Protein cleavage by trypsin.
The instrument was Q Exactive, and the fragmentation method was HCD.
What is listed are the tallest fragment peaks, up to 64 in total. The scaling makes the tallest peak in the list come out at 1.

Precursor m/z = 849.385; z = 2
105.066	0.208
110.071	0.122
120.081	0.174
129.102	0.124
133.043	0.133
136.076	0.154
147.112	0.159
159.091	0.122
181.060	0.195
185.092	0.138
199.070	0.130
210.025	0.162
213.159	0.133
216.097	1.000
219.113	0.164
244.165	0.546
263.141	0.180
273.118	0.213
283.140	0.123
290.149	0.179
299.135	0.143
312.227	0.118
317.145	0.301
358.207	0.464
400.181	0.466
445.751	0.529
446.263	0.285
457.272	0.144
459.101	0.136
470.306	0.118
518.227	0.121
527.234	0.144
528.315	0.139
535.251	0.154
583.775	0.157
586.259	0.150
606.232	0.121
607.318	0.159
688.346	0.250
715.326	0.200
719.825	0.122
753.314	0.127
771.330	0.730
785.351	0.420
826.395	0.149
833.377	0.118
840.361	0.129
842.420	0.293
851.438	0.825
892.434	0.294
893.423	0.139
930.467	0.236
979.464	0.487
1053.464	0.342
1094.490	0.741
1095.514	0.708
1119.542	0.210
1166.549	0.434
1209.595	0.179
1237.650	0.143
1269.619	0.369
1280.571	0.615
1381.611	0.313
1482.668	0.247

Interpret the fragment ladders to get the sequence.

In neutral form, the 2+ precursor at m/z 849.385 has a mass of 1696.755 Da.

The y series is read from the C-terminus and starts from water plus a proton (19.018):
y1 147.112: +128.094 = K
y2 244.165: +97.053 = P
y3 358.207: +114.042 = N
y4 457.272: +99.065 = V
y5 528.315: +71.043 = A
y6 688.346: +160.031 = C(+57.02)
y8 892.434: +204.088 = maybe F + G; order not shown
y9 979.464: +87.030 = S
y10 1094.490: +115.026 = D
y11 1280.571: +186.081 = W
y12 1381.611: +101.040 = T
y13 1482.668: +101.057 = T
What remains between the final y ion and the whole peptide (MH+)? 215.09 = maybe N + T, or Q + S; order not shown

b series, N-terminal end first, starting from the mass of a proton (1.007):
b2 216.097: +215.090 = maybe N + T, or Q + S; order not shown
b3 317.145: +101.048 = T

Combined: [215.090]TTWDS[204.088]C[+57.0215]AVNPK. These steps give only the mass of each gap.

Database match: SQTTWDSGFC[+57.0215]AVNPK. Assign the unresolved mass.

The gap of 215.090 is SQ, calculated 215.091.
The gap of 204.088 is GF, calculated 204.090.
The peptide's calculated mass is 1696.752 Da.

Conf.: secure, 99%
Annotation: immonium F 120.081 | y1-H2O 129.102 | immonium C(cam) 133.043 | y1 147.112 | immonium W 159.091 | b2-NH3 199.070 | b2 216.097 | y2 244.165 | b3-H2O 299.135 | b3 317.145 | y3 358.207 | b4-H2O 400.181 | y4 457.272 | y5 528.315 | b5-H2O 586.259 | y6 688.346 | y8 892.434 | y9 979.464 | y10 1094.490 | y11 1280.571 | y12 1381.611 | y13 1482.668